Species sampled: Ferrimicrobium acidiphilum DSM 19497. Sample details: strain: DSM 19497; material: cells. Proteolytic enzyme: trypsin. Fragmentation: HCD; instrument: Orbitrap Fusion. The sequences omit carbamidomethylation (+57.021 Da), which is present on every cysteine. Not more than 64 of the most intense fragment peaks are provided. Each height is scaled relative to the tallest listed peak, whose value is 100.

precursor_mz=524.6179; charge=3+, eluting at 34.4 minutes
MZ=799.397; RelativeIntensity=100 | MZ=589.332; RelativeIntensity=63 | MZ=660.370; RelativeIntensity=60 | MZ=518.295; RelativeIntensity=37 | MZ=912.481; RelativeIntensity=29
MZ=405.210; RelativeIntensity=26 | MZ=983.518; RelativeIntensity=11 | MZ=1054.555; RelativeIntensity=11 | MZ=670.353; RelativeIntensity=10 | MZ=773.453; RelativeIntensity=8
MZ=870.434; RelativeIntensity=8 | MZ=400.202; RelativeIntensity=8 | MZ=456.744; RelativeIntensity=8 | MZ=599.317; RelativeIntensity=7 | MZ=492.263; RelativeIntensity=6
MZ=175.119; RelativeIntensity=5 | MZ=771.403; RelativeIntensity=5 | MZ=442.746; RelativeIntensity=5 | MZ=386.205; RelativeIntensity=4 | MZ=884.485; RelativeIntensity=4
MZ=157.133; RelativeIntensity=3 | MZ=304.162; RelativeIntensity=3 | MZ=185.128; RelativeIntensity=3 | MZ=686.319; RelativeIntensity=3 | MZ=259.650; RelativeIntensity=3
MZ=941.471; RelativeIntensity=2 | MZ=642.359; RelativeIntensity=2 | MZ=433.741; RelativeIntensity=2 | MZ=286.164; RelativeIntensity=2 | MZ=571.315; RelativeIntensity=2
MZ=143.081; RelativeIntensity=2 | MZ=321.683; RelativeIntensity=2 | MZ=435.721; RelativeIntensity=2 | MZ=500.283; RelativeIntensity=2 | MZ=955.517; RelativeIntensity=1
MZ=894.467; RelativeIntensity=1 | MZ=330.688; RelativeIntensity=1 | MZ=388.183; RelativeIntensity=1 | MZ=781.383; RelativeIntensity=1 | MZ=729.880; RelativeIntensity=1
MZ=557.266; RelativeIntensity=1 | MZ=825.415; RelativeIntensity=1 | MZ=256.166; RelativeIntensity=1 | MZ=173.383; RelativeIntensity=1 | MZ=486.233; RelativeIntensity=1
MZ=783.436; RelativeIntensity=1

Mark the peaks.
175.119 y1 +R, 304.162 y2 +E, 405.210 y3 +T, 518.295 y4 +L, 259.650 y4 2+, 589.332 y5 +A, 660.370 y6 +A, 330.688 y6 2+, 773.453 y7 +I, 729.880 y13 2+, 599.317 b5, 670.353 b6 +A, 799.397 b7 +Q(deam), 400.202 b7 2+, 912.481 b8 +I, 456.744 b8 2+, 983.518 b9 +A, 492.263 b9 2+, 1054.555 b10 +A, 388.183 y3-NH3, 500.283 y4-H2O, 286.164 y5-H2O 2+, 642.359 y6-H2O, 321.683 y6-H2O 2+, 884.485 y8-H2O, 442.746 y8-H2O 2+, 955.517 y9-H2O, 781.383 b7-H2O, 894.467 b8-H2O, 771.403 a7, 143.081 internal AA, 157.133 internal IA-CO, 185.128 internal IA, 256.166 internal IAA, 486.233 internal DRVD

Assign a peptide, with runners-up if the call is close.
1. LDRVDAQ(deam)IAALTER (prob. 0.99)

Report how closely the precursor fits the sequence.
The expected m/z is 524.6178, making the error +0.2 ppm.

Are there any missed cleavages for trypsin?
The number of missed sites is 1: after R3.

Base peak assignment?
m/z: 799.397 | Ion: b7 | Description: the first 7 residues (LDRVDAQ), charge 1+

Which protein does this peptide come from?
Chromosome partition protein Smc (smc2, A0A0D8FWG2), residues 68 to 81.